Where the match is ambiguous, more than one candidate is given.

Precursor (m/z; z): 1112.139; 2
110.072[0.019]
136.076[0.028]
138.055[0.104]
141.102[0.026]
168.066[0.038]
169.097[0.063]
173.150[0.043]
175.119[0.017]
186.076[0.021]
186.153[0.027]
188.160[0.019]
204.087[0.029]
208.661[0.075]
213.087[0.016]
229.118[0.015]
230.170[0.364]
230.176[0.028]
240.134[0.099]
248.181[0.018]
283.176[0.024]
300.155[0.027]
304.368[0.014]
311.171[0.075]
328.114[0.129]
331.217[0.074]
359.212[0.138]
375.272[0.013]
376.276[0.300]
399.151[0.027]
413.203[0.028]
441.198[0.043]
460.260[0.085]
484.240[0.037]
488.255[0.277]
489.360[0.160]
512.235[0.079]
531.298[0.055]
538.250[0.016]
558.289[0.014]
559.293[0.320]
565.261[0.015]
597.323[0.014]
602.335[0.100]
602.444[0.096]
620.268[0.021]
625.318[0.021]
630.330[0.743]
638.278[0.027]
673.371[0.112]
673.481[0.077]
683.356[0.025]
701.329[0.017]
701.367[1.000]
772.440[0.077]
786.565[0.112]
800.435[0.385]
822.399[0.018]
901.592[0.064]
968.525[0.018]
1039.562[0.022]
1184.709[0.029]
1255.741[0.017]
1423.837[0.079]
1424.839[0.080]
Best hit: (tmt)-EEAAAVPAAAPDDLALLK(tmt)
ID confidence: 0.99
Modifications: a TMT 6/10/11-plex tag on the N-terminus and a TMT 6/10/11-plex tag on K18
Formula: C94[13C]8H169N21[15N]2O31
Matched intensity: 88%
Backbone bonds with an ion: 14 of 17
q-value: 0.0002
Neutral mass: 2222.263 Da
Residues whose order the peaks leave open: P7-A8, A10-D12
Peak identities:
110.072[0.019] [?]
136.076[0.028] [?]
138.055[0.104] [?]
141.102[0.026] [int. PA-CO]
168.066[0.038] [?]
169.097[0.063] [int. PA]
173.150[0.043] [?]
175.119[0.017] [?]
186.076[0.021] [?]
186.153[0.027] [?]
188.160[0.019] [?]
204.087[0.029] [?]
208.661[0.075] [?]
213.087[0.016] [int. PD]
229.118[0.015] [int. DL]
230.170[0.364] [cleaved tag]
230.176[0.028] [?]
240.134[0.099] [int. PAA]
248.181[0.018] [?]
283.176[0.024] [?]
300.155[0.027] [int. DLA]
304.368[0.014] [?]
311.171[0.075] [int. PAAA]
328.114[0.129] [int. PDD]
331.217[0.074] [a1]
359.212[0.138] [b1]
375.272[0.013] [?]
376.276[0.300] [y1]
399.151[0.027] [int. APDD]
413.203[0.028] [?]
441.198[0.043] [int. PDDL]
460.260[0.085] [a2]
484.240[0.037] [?]
488.255[0.277] [b2]
489.360[0.160] [y2]
512.235[0.079] [int. PDDLA]
531.298[0.055] [a3]
538.250[0.016] [?]
558.289[0.014] [?]
559.293[0.320] [b3]
565.261[0.015] [?]
597.323[0.014] [?]
602.335[0.100] [a4]
602.444[0.096] [y3]
620.268[0.021] [?]
625.318[0.021] [int. PDDLAL]
630.330[0.743] [b4]
638.278[0.027] [?]
673.371[0.112] [a5]
673.481[0.077] [y4]
683.356[0.025] [b5-H2O]
701.329[0.017] [?]
701.367[1.000] [b5]
772.440[0.077] [a6]
786.565[0.112] [y5]
800.435[0.385] [b6]
822.399[0.018] [?]
901.592[0.064] [y6]
968.525[0.018] [b8]
1039.562[0.022] [b9]
1184.709[0.029] [y9]
1255.741[0.017] [y10]
1423.837[0.079] [y12]
1424.839[0.080] [y12 isotope]

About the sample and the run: Species sampled: Homo sapiens. Methanol/chloroform precipitation, urea lysis, LysC/trypsin digestion, C18 SepPak desalting, TMT labelling, pooling, high-pH reversed-phase fractionation (8 fractions); Q Exactive HF. Sample conditions: run type: fraction series; material: cells; fraction: 3. Peptides were generated by digestion with trypsin. Fragment spectra were generated by HCD and measured on Q Exactive HF.